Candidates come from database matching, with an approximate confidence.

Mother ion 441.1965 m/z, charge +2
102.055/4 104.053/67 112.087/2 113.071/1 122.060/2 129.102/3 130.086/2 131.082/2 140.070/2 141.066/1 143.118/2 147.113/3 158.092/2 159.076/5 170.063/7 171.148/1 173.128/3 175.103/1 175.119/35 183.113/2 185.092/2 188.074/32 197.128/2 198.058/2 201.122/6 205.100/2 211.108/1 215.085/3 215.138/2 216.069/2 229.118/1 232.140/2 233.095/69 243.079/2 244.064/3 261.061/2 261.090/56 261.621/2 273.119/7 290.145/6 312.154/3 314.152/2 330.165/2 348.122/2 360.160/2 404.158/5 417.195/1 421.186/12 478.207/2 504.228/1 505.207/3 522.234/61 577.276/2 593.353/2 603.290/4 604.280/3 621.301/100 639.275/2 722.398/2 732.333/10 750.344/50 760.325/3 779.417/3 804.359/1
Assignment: MEVTMDR, 99%
Formula: C34H60N10O13S2; Precursor mass error: +0.2 ppm; Explained intensity: 83%; Cleavages seen: 6 of 6; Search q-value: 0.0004; Order taken from the database: none
Annotation:
  175.119 y1
  290.145 y2
  421.186 y3
  522.234 y4
  261.621 y4^2
  621.301 y5
  750.344 y6
  261.090 b2
  360.160 b3
  158.092 y1-NH3
  273.119 y2-NH3
  404.158 y3-NH3
  504.228 y4-H2O
  505.207 y4-NH3
  603.290 y5-H2O
  604.280 y5-NH3
  732.333 y6-H2O
  243.079 b2-H2O
  233.095 a2
  173.128 internal VT-CO
  183.113 internal VT-H2O
  201.122 internal VT
  211.108 internal EV-H2O
  229.118 internal EV
  312.154 internal EVT-H2O
  330.165 internal EVT
  348.122 internal TMD
  102.055 immonium E
  104.053 immonium M
  112.087 immonium R-NH3

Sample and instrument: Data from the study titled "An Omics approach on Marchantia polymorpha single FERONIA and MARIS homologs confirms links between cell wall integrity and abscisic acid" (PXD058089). The sample was sourced from Marchantia polymorpha. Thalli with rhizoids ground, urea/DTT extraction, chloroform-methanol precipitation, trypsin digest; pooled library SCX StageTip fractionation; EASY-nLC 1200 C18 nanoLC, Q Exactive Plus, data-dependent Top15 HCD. Proteins were cut into peptides with trypsin. Note that the data were acquired on Q Exactive Plus with HCD fragmentation.